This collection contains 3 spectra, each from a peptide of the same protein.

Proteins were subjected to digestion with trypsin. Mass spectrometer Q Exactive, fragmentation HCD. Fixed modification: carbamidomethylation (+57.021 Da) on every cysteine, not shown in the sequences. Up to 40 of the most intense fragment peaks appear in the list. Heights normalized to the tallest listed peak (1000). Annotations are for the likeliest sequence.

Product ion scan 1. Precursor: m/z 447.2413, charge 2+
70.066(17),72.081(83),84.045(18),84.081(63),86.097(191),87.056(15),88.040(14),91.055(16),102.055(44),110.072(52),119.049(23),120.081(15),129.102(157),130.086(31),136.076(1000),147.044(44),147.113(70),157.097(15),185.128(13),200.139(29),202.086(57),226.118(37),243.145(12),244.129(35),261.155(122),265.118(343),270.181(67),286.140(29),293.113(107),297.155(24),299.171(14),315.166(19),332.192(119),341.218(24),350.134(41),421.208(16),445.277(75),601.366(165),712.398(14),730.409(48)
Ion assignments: y1 +K = 147.113 | y2 +N = 261.155 | y3 +A = 332.192 | y4 +I = 445.277 | y6 +GV = 601.366 | y7 +E = 730.409 | b2 +YE = 293.113 | b3 +G = 350.134 | y1-18 = 129.102 | y1-17 = 130.086 | y2-18 = 243.145 | y2-17 = 244.129 | y3-17 = 315.166 | y7-18 = 712.398 | a2 = 265.118 | internal-GV = 157.097 | internal-IA = 185.128 | internal-GVI = 270.181 | internal-EGV = 286.140 | internal-IAN = 299.171 | internal-GVIA = 341.218 | imm. V = 72.081 | imm. E-18 = 84.045 | imm. K-17 = 84.081 | imm. L/I = 86.097 | imm. N = 87.056 | imm. E = 102.055 | imm. Y = 136.076
Rank 1: YEGVIANK
Reliability: 99%
Alternative assignments: -

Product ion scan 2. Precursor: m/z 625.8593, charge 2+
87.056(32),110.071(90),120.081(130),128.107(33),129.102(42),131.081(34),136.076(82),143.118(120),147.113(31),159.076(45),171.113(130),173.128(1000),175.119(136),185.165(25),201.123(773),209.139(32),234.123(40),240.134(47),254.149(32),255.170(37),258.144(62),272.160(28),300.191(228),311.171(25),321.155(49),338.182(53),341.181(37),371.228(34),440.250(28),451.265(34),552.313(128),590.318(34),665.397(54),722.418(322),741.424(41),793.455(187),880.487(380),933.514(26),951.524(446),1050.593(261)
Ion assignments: y1 +R = 175.119 | y2 +Y = 338.182 | y3 +L = 451.265 | y4 +T = 552.313 | y5 +I = 665.397 | y6 +G = 722.418 | y7 +A = 793.455 | y8 +S = 880.487 | y9 +A = 951.524 | y10 +V = 1050.593 | b2 +SI = 201.123 | b3 +V = 300.191 | b4 +A = 371.228 | y2-17 = 321.155 | y9-18 = 933.514 | b5-18 = 440.250 | a2 = 173.128 | internal-AS-28 = 131.081 | internal-VA-28 = 143.118 | internal-AS = 159.076 | internal-VA = 171.113 | internal-VAS-18 = 240.134 | internal-GIT-18 = 254.149 | internal-VAS = 258.144 | internal-GIT = 272.160 | imm. Y = 136.076
Rank 1: SIVASAGITLYR
Reliability: 99%
Alternative assignments: -

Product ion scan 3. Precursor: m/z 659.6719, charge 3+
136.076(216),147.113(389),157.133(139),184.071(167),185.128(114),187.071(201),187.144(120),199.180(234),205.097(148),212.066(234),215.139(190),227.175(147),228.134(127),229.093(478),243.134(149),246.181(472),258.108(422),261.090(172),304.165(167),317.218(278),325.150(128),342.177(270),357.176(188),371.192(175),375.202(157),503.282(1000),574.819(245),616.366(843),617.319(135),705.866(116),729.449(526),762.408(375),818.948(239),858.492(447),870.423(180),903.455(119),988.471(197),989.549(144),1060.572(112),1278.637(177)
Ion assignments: y1 +K = 147.113 | y2 +V = 246.181 | y3 +A = 317.218 | y5 +GE = 503.282 | y6 +I = 616.366 | y7 +I = 729.449 | y8 +E = 858.492 | y10 +AM = 1060.572 | b2 +FG = 205.097 | b3 +V = 304.165 | b4 +A = 375.202 | b10 = 988.471 | internal-AL-28 = 157.133 | internal-AL = 185.128 | internal-GE = 187.071 | internal-II-28 = 199.180 | internal-LE-28 = 215.139 | internal-II = 227.175 | internal-GVA = 228.134 | internal-LE = 243.134 | internal-GEA = 258.108 | internal-ME = 261.090 | internal-LEN = 357.176 | internal-IGEA = 371.192
Rank 1: FGVALENGEAMEIIGEAVK
Reliability: 99%
Alternative assignments: -

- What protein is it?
  Diaminopimelate decarboxylase (lysA, A3DD89, Acetivibrio thermocellus).

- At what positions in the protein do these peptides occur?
  FGVALENGEAMEIIGEAVK (178-196), SIVASAGITLYR (295-306), YEGVIANK (339-346).

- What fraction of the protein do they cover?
  The sequence coverage is 39 of 437 residues, equal to 9%.